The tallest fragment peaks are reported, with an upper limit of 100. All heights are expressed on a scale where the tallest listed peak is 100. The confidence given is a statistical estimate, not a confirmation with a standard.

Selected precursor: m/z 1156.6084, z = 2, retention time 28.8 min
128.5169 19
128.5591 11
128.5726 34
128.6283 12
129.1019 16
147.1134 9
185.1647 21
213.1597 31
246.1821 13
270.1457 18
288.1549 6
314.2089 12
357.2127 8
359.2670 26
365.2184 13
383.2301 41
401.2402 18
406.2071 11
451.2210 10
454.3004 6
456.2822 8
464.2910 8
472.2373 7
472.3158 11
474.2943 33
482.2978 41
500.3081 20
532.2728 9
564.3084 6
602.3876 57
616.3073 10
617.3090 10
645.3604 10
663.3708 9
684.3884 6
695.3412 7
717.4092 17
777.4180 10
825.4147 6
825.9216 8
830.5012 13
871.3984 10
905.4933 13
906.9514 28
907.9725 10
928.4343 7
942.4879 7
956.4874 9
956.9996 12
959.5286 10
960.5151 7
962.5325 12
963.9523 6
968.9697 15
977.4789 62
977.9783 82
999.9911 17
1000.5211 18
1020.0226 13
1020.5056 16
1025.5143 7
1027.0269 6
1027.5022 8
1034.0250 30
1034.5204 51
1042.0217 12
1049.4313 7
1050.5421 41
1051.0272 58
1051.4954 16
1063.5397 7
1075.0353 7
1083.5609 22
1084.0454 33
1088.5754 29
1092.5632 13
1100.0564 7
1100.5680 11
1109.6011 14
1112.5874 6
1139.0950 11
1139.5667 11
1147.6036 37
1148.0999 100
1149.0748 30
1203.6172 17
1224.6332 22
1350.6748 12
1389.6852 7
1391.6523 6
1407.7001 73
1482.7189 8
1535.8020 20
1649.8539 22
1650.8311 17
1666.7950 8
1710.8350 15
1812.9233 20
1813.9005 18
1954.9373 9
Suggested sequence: IVTSVYNKGFDEELDKDIVK
P(correct): 99%
PTMs: none
Theoretical neutral mass: 2311.1947 Da
Mass error: +3.2 ppm
Explained intensity: 72%
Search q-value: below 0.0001
Protein match: starch synthase (Celly_1050, F0RES4)
Location: 171-190
Taxon: Cellulophaga lytica
Residues whose order the peaks leave open: none
Peak assignments:
129.1019 → y1-H2O
147.1134 → y1
185.1647 → a2
213.1597 → b2
246.1821 → y2
270.1457 → VTS-H2O internal
288.1549 → VTS internal
314.2089 → b3
357.2127 → LDK internal
359.2670 → y3
383.2301 → b4-H2O
401.2402 → b4
406.2071 → YNK internal
451.2210 → TSVY internal
456.2822 → y4-H2O
472.3158 → a5
474.2943 → y4
482.2978 → b5-H2O
500.3081 → b5
602.3876 → y5
645.3604 → b6-H2O
663.3708 → b6
695.3412 → y12-H2O^2
717.4092 → y6
777.4180 → b7
825.4147 → y14^2
825.9216 → y14^2 iso1
830.5012 → y7
905.4933 → b8
906.9514 → y15^2
956.4874 → y16^2
959.5286 → y8
962.5325 → b9
968.9697 → b17-NH3^2
977.4789 → b17^2
977.9783 → b17^2 iso1
999.9911 → y17^2
1025.5143 → b18-NH3^2
1034.0250 → b18^2
1034.5204 → b18^2 iso1
1042.0217 → y18-NH3^2
1050.5421 → y18^2
1075.0353 → b19-NH3^2
1083.5609 → b19^2
1088.5754 → y9
1092.5632 → b10-NH3
1100.0564 → y19^2
1109.6011 → b10
1147.6036 → p-H2O^2
1148.0999 → p-NH3^2
1203.6172 → y10
1224.6332 → b11
1350.6748 → y11
1389.6852 → y12-H2O
1407.7001 → y12
1482.7189 → b13
1535.8020 → y13
1649.8539 → y14
1710.8350 → b15
1812.9233 → y15

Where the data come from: Species in the dataset: Cellulophaga lytica and Pseudosulfitobacter pseudonitzschiae. Experimental condition: material: cells from agar colonies; medium: RMAR agar (1.2% agar). Cleavage enzyme: trypsin. Which instrument and fragmentation? Orbitrap Exploris 480 and HCD.